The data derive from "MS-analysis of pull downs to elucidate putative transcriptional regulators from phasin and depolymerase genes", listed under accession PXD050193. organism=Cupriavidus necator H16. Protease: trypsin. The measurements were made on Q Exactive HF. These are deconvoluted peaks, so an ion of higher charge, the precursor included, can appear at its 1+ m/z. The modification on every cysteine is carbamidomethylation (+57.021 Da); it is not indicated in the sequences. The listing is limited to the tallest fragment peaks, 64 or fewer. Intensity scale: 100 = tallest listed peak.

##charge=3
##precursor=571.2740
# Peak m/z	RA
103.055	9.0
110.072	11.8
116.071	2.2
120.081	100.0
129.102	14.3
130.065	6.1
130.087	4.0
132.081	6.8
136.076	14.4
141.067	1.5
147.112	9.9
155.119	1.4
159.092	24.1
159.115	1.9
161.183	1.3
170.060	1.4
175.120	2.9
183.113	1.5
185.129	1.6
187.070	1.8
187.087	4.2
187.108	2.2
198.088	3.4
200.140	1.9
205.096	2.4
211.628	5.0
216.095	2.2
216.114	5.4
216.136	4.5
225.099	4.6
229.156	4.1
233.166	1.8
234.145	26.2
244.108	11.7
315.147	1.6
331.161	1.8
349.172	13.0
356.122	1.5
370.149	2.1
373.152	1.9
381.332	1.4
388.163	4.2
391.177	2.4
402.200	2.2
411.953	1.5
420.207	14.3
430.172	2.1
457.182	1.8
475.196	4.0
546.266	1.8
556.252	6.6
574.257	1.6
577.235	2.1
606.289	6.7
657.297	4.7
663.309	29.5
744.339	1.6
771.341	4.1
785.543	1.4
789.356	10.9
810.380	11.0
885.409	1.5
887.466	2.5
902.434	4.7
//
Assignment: YSHSVTNLFGWADSK, 99%
Mods: none
Error: -0.0 ppm
Bonds covered: 11 of 14
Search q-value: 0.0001
Precursor neutral mass: 1710.800 Da
Residues the ladder does not order: Y1-H3, T6-N7
Annotation: 147.112 (y1) | 234.145 (y2) | 349.172 (y3) | 420.207 (y4) | 606.289 (y5) | 663.309 (y6) | 810.380 (y7) | 388.163 (b3) | 475.196 (b4) | 574.257 (b5) | 789.356 (b7) | 902.434 (b8) | 129.102 (y1-H2O) | 130.087 (y1-NH3) | 216.136 (y2-H2O) | 331.161 (y3-H2O) | 402.200 (y4-H2O) | 370.149 (b3-H2O) | 457.182 (b4-H2O) | 556.252 (b5-H2O) | 657.297 (b6-H2O) | 771.341 (b7-H2O) | 885.409 (b8-NH3) | 546.266 (a5) | 159.115 (internal SV-CO) | 187.070 (internal AD) | 187.108 (internal SV) | 205.096 (internal FG) | 216.114 (internal GW-CO) | 225.099 (internal SH) | 244.108 (internal GW) | 315.147 (internal GWA) | 373.152 (internal WAD) | 391.177 (internal FGW) | 430.172 (internal GWAD) | 110.072 (Imm-H) | 120.081 (Imm-F) | 136.076 (Imm-Y) | 159.092 (Imm-W)